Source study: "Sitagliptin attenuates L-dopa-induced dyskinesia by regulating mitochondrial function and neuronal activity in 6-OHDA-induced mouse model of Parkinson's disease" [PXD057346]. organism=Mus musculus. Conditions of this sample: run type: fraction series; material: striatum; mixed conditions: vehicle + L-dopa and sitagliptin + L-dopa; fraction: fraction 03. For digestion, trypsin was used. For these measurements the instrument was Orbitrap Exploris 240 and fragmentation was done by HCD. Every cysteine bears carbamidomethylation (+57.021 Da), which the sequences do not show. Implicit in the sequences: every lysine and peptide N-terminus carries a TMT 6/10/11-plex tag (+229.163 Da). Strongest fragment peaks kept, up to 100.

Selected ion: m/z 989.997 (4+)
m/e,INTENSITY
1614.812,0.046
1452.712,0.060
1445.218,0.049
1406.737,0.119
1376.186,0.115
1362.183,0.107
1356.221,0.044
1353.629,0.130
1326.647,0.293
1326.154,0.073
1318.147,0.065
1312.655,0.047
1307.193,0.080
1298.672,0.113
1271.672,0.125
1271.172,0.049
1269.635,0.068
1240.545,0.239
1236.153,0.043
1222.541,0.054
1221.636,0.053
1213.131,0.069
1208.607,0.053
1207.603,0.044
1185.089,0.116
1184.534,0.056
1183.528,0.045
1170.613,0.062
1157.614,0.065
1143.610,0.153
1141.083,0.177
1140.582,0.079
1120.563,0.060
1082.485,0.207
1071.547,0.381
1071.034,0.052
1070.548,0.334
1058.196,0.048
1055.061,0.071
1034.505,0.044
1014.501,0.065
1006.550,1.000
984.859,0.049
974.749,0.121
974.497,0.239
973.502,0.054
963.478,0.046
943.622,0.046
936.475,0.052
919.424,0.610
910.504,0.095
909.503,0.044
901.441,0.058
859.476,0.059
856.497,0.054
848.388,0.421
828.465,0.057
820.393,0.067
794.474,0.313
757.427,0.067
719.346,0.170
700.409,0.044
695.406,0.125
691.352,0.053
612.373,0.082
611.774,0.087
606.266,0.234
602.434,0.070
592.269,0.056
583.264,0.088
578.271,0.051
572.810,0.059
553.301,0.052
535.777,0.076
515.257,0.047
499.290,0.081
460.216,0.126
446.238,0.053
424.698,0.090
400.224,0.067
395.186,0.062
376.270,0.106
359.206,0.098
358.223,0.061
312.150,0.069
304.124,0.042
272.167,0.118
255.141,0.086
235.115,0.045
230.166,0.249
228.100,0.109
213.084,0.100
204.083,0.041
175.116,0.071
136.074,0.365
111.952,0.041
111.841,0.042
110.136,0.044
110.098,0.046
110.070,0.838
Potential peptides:
#1 ESCLEAYTGIVQGLKGDQENVHPDVM(ox)LVQPR 0.99
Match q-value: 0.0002
Protein match: Importin subunit beta-1 (Kpnb1, P70168)
Position in protein: 763-793
Organism: Mus musculus
Neutral mass: 3955.959 Da
Residues the ladder does not order: Q12-D17, Q18-N20, D24-M26
Matched peaks: immonium H (110.070); immonium Y (136.074); y(1) (175.116); whole tag (230.166); y(2)-NH3 (255.141); y(2) (272.167); PDV internal (312.150); b(1) (359.206); y(3) (400.224); b(2) (446.238); y(4) (499.290); y(9)^2+ (535.777); a(3) (578.271); b(3) (606.266); y(5) (612.373); a(4) (691.352); y(6)-CH4SO (695.406); b(4) (719.346); y(7)-CH4SO (794.474); a(5) (820.393); b(5) (848.388); y(8)-CH4SO (909.503); b(6) (919.424); y(8) (973.502); y(9)-CH4SO (1006.550); y(9) (1070.548); y(9) M+1 (1071.547); b(7) (1082.485); b(17)^2+ (1140.582); b(17)^2+ M+1 (1141.083); y(10)-CH4SO (1143.610); b(8) (1183.528); b(8) M+1 (1184.534); y(10) (1207.603); y(10) M+1 (1208.607); b(9)-H2O (1222.541); b(9) (1240.545); b(20)^2+ (1326.154); b(10) (1353.629); b(11) (1452.712)